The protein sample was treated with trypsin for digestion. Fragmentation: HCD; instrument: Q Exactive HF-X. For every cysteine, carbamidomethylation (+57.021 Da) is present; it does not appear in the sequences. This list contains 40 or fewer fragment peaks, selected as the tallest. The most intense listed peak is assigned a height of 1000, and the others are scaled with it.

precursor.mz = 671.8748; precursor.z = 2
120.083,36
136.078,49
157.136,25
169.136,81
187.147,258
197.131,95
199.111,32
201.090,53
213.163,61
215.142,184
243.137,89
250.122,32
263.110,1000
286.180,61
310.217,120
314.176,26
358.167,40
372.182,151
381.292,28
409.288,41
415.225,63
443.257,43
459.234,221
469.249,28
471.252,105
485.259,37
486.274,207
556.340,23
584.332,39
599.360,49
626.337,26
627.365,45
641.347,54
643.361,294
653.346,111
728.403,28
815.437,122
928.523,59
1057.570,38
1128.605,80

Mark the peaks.
- 187.15: a2
- 197.13: b2-H2O
- 215.14: b2
- 286.18: b3
- 314.18: internal LAE
- 415.23: b4
- 443.26: internal ISEL
- 469.25: y4-NH3
- 486.27: y4
- 599.36: y5
- 728.40: y6
- 815.44: y7
- 928.52: y8
- 1057.57: y9
- 1128.61: y10

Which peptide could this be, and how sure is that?
TLAEISELPNQK
ID confidence: confident, 99%

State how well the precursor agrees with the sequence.
Calculated m/z 671.8643 implies an error of +15.7 ppm.

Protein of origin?
Protein-tyrosine-phosphatase (CNY62_08335, A0A291KH28, Brochothrix thermosphacta), residues 72 to 83; number of other genes with the same peptide: 1.

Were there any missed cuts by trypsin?
None present.